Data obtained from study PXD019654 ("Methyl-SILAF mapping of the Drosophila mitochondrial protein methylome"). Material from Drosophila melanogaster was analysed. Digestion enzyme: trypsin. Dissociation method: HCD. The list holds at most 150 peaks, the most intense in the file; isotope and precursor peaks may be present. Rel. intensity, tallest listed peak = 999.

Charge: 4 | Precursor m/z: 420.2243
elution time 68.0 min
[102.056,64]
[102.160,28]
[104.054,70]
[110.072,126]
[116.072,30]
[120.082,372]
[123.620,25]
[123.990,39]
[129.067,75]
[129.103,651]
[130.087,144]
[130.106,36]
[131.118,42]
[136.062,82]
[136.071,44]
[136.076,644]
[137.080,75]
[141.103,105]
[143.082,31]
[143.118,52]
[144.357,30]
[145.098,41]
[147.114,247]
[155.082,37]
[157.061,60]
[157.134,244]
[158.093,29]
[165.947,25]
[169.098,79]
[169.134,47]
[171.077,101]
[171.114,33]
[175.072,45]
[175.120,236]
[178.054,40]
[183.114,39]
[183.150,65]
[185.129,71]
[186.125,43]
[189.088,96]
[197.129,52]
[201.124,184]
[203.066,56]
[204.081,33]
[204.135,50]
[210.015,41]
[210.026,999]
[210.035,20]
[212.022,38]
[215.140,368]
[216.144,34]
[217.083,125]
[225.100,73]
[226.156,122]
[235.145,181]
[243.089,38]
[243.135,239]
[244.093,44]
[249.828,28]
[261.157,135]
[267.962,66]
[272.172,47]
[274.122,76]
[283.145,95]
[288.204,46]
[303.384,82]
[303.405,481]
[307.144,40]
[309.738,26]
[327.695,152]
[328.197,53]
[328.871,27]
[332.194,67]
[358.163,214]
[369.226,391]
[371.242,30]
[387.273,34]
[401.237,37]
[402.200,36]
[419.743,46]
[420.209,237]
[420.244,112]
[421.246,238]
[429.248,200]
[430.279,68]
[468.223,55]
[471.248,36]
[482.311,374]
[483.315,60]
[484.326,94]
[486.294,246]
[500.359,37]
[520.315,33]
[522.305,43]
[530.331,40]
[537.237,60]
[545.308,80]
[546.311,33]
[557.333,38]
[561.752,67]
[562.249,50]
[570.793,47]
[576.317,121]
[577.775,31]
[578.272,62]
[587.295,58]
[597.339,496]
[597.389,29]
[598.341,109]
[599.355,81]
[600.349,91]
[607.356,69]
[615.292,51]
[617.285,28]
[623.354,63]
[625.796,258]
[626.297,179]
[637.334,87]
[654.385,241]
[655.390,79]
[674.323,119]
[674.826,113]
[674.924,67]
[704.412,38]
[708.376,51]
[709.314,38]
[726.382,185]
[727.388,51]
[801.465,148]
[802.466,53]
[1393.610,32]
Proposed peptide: VYFKDSHPKFPAGGK (confidence 99%)
Modified residues: none; Chemical formula: C80H116N20O20; Precursor error: +0.4 ppm; Backbone bonds with an ion: 10 of 14; Observed mass: 1676.868 Da
Fragment matches: [(129.103, "y1-H2O"), (136.076, "imm(Y)"), (120.082, "imm(F)"), (147.114, "y1"), (429.248, "y5"), (235.145, "a2"), (801.465, "y8"), (130.087, "y1-NH3"), (261.157, "y3"), (110.072, "imm(H)"), (576.317, "y6"), (598.341, "internal PKFPAG"), (137.080, "imm(Y) isotope"), (332.194, "y4"), (468.223, "internal KDSH"), (802.466, "y8 isotope"), (708.376, "y13++"), (204.135, "y2"), (570.793, "y11++"), (186.125, "y2-H2O"), (704.412, "y7"), (401.237, "y8++"), (130.106, "y1-H2O isotope")]